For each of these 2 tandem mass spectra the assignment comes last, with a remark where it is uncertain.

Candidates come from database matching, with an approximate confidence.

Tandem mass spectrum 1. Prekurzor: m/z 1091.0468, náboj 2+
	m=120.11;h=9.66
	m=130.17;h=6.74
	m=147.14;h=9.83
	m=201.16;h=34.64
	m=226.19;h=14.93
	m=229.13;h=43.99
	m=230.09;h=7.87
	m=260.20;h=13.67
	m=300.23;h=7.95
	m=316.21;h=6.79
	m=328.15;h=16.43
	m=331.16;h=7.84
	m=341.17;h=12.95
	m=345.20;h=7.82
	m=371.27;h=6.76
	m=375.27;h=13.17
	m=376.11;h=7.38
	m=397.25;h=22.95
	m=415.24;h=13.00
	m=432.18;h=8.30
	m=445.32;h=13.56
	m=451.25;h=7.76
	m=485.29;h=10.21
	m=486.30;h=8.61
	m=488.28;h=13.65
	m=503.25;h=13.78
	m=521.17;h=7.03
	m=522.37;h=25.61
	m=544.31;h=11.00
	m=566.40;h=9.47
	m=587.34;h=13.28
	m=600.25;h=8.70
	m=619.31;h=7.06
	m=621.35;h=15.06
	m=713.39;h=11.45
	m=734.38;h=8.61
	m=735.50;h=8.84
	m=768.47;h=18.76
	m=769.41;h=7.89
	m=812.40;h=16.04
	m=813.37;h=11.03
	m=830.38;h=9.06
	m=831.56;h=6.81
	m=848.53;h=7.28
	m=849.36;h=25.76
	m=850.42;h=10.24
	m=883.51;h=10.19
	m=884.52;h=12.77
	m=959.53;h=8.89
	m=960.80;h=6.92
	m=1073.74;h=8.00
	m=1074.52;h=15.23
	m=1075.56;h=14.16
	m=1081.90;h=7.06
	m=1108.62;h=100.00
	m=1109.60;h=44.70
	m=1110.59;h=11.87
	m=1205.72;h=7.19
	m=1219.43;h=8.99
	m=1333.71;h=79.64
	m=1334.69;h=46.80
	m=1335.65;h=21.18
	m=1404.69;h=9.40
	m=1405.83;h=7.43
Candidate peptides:
* DLVSFGGTAPQPQDFVFDLK (prob. 0.99)
Ions assigned:
	m=120.11;h=9.66 (imm(F))
	m=130.17;h=6.74 (y1-NH3+)
	m=147.14;h=9.83 (y1+)
	m=201.16;h=34.64 (a2+)
	m=226.19;h=14.93 (?)
	m=229.13;h=43.99 (b2+)
	m=230.09;h=7.87 (?)
	m=260.20;h=13.67 (y2+)
	m=300.23;h=7.95 (a3+)
	m=316.21;h=6.79 (?)
	m=328.15;h=16.43 (b3+)
	m=331.16;h=7.84 (?)
	m=341.17;h=12.95 (?)
	m=345.20;h=7.82 (?)
	m=371.27;h=6.76 (?)
	m=375.27;h=13.17 (y3+)
	m=376.11;h=7.38 (?)
	m=397.25;h=22.95 (b4-H2O+)
	m=415.24;h=13.00 (b4+)
	m=432.18;h=8.30 (?)
	m=445.32;h=13.56 (?)
	m=451.25;h=7.76 (?)
	m=485.29;h=10.21 (?)
	m=486.30;h=8.61 (?)
	m=488.28;h=13.65 (?)
	m=503.25;h=13.78 (?)
	m=521.17;h=7.03 (?)
	m=522.37;h=25.61 (y4+)
	m=544.31;h=11.00 (b5-H2O+)
	m=566.40;h=9.47 (?)
	m=587.34;h=13.28 (?)
	m=600.25;h=8.70 (?)
	m=619.31;h=7.06 (b6+)
	m=621.35;h=15.06 (y5+)
	m=713.39;h=11.45 (?)
	m=734.38;h=8.61 (?)
	m=735.50;h=8.84 (?)
	m=768.47;h=18.76 (y6+)
	m=769.41;h=7.89 (y6+ isotope)
	m=812.40;h=16.04 (?)
	m=813.37;h=11.03 (?)
	m=830.38;h=9.06 (b9-H2O+)
	m=831.56;h=6.81 (?)
	m=848.53;h=7.28 (b9+)
	m=849.36;h=25.76 (?)
	m=850.42;h=10.24 (?)
	m=883.51;h=10.19 (y7+)
	m=884.52;h=12.77 (?)
	m=959.53;h=8.89 (?)
	m=960.80;h=6.92 (?)
	m=1073.74;h=8.00 (?)
	m=1074.52;h=15.23 (?)
	m=1075.56;h=14.16 (?)
	m=1081.90;h=7.06 (?)
	m=1108.62;h=100.00 (y9+)
	m=1109.60;h=44.70 (y9+ isotope)
	m=1110.59;h=11.87 (?)
	m=1205.72;h=7.19 (?)
	m=1219.43;h=8.99 (?)
	m=1333.71;h=79.64 (y11+)
	m=1334.69;h=46.80 (y11+ isotope)
	m=1335.65;h=21.18 (?)
	m=1404.69;h=9.40 (y12+)
	m=1405.83;h=7.43 (y12+ isotope)

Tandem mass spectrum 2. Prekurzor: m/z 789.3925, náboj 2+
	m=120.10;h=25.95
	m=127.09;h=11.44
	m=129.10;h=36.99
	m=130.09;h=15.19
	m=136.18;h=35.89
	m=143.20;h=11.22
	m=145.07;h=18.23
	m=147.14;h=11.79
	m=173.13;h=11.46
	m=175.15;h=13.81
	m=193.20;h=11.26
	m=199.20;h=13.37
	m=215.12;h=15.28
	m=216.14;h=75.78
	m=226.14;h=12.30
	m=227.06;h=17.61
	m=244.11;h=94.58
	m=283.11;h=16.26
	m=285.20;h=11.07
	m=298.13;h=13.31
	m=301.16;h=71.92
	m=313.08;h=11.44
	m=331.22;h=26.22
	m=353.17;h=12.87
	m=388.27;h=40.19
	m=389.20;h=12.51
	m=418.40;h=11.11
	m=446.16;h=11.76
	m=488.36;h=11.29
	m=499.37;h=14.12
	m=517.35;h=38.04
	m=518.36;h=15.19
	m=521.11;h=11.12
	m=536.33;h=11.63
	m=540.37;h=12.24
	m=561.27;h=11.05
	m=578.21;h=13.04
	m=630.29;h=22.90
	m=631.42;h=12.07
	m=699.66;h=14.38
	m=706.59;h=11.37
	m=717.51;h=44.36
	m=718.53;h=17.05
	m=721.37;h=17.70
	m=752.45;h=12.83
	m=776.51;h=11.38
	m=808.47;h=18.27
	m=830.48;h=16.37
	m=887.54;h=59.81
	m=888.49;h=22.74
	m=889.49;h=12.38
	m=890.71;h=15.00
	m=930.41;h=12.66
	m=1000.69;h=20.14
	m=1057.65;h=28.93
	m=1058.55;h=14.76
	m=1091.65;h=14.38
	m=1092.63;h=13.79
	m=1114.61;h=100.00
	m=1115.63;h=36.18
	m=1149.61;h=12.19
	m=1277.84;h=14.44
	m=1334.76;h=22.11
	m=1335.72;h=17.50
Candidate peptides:
* [Carbamidomethyl]-DAGYGGLGLSIEGPSK (prob. 0.45)
* D[Carbamidomethyl]AGYGGLGLSIEGPSK (prob. 0.35)
Ions assigned (best match):
	m=120.10;h=25.95 (?)
	m=127.09;h=11.44 (?)
	m=129.10;h=36.99 (y1-H2O+)
	m=130.09;h=15.19 (?)
	m=136.18;h=35.89 (imm(Y))
	m=143.20;h=11.22 (?)
	m=145.07;h=18.23 (a1+)
	m=147.14;h=11.79 (y1+)
	m=173.13;h=11.46 (b1+)
	m=175.15;h=13.81 (?)
	m=193.20;h=11.26 (?)
	m=199.20;h=13.37 (?)
	m=215.12;h=15.28 (?)
	m=216.14;h=75.78 (a2+)
	m=226.14;h=12.30 (b2-H2O+)
	m=227.06;h=17.61 (?)
	m=244.11;h=94.58 (b2+)
	m=283.11;h=16.26 (b3-H2O+)
	m=285.20;h=11.07 (?)
	m=298.13;h=13.31 (?)
	m=301.16;h=71.92 (b3+)
	m=313.08;h=11.44 (?)
	m=331.22;h=26.22 (y3+)
	m=353.17;h=12.87 (?)
	m=388.27;h=40.19 (y4+)
	m=389.20;h=12.51 (y4+ isotope)
	m=418.40;h=11.11 (?)
	m=446.16;h=11.76 (b4-H2O+)
	m=488.36;h=11.29 (?)
	m=499.37;h=14.12 (?)
	m=517.35;h=38.04 (y5+)
	m=518.36;h=15.19 (y5+ isotope)
	m=521.11;h=11.12 (b5+)
	m=536.33;h=11.63 (?)
	m=540.37;h=12.24 (?)
	m=561.27;h=11.05 (?)
	m=578.21;h=13.04 (b6+)
	m=630.29;h=22.90 (?)
	m=631.42;h=12.07 (?)
	m=699.66;h=14.38 (?)
	m=706.59;h=11.37 (?)
	m=717.51;h=44.36 (y7+)
	m=718.53;h=17.05 (y7+ isotope)
	m=721.37;h=17.70 (?)
	m=752.45;h=12.83 (?)
	m=776.51;h=11.38 (?)
	m=808.47;h=18.27 (?)
	m=830.48;h=16.37 (y8+)
	m=887.54;h=59.81 (y9+)
	m=888.49;h=22.74 (y9+ isotope)
	m=889.49;h=12.38 (?)
	m=890.71;h=15.00 (?)
	m=930.41;h=12.66 (b10-H2O+)
	m=1000.69;h=20.14 (y10+)
	m=1057.65;h=28.93 (y11+)
	m=1058.55;h=14.76 (y11+ isotope)
	m=1091.65;h=14.38 (?)
	m=1092.63;h=13.79 (?)
	m=1114.61;h=100.00 (y12+)
	m=1115.63;h=36.18 (y12+ isotope)
	m=1149.61;h=12.19 (?)
	m=1277.84;h=14.44 (y13+)
	m=1334.76;h=22.11 (y14+)
	m=1335.72;h=17.50 (y14+ isotope)

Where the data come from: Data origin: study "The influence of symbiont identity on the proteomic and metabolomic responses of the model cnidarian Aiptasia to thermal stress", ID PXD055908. The origin of the sample is Exaiptasia diaphana. Sample conditions: material: host tissue fraction (symbionts removed). The protease here was trypsin. Setup: Orbitrap Fusion Lumos, HCD. Fragment m/z values are accurate only to about 0.5.